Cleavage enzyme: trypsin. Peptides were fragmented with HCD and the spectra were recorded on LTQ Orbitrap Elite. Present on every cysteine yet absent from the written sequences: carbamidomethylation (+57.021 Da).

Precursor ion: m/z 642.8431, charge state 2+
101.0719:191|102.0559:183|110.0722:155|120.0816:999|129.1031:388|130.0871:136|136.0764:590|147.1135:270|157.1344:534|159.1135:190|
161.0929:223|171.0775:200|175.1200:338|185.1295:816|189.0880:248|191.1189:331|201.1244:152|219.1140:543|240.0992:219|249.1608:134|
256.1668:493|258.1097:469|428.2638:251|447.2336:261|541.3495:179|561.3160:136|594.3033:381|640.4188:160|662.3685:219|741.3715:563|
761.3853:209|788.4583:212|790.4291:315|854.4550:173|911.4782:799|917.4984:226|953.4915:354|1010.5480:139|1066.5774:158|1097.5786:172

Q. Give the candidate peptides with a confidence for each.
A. FALYQTCIIR (prob. 99%)

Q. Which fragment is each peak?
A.
175.1200,y1
561.3160,y4
662.3685,y5
790.4291,y6
953.4915,y7
1066.5774,y8
219.1140,b2
191.1189,a2
101.0719,imm. Q
120.0816,imm. F
136.0764,imm. Y

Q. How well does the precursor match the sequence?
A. Compared with the calculated m/z (642.8421), the error amounts to +1.6 ppm.